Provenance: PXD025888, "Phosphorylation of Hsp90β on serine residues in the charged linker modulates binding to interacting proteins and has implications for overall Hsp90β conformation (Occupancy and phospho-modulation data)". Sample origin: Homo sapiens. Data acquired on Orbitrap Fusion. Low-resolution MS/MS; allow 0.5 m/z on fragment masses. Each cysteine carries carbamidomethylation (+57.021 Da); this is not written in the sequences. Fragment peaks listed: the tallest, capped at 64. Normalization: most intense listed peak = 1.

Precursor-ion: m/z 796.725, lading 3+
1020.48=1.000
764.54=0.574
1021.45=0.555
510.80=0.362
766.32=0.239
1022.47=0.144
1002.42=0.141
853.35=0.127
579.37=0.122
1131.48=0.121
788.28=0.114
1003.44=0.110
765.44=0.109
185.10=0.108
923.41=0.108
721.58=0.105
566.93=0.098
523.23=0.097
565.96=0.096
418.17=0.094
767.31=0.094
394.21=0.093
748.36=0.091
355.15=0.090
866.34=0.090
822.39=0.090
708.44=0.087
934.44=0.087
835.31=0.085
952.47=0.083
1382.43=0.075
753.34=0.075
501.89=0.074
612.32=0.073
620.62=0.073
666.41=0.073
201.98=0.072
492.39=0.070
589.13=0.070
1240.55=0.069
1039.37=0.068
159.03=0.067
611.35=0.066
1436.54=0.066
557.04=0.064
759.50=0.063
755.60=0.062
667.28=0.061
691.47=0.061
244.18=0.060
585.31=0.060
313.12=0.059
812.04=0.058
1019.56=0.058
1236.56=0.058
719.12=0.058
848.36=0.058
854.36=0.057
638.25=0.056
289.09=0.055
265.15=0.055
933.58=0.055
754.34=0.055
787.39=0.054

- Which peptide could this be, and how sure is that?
  AGK[Label:13C(6)15N(2)]EESGVSVSNSQPTNESHSIK[Label:13C(6)15N(2)] (confidence 0.99)

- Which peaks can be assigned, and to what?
  355.15 -> y3 | 492.39 -> y4 | 579.37 -> y5 | 708.44 -> y6 | 822.39 -> y7 | 923.41 -> y8 | 1020.48 -> y9 | 510.80 -> y9++ | 1436.54 -> y13 | 812.04 -> y15++ | 933.58 -> y18++ | 265.15 -> b3 | 394.21 -> b4 | 523.23 -> b5 | 766.32 -> b8 | 853.35 -> b9 | 952.47 -> b10 | 1039.37 -> b11 | 1240.55 -> b13 | 1002.42 -> y9-H2O | 1131.48 -> y10-NH3 | 666.41 -> y12-H2O++ | 759.50 -> y14-H2O++ | 748.36 -> b8-H2O | 835.31 -> b9-H2O | 418.17 -> b9-H2O++ | 934.44 -> b10-H2O | 767.31 -> b8 isotope | 854.36 -> b9 isotope | 1021.45 -> y9 isotope

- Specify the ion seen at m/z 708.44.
  The ion at m/z 708.44 is y6, corresponding to the last 6 residues (ESHSIK), charge 1+.

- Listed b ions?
  b3, b4, b5, b8, b9, b10, b11 and b13.

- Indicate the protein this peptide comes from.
  Equilibrative nucleoside transporter 1 (SLC29A1, Q99808), residues 261 to 283.

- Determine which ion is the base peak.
  mz=1020.48; ion=y9; description=the last 9 residues (PTNESHSIK), charge 1+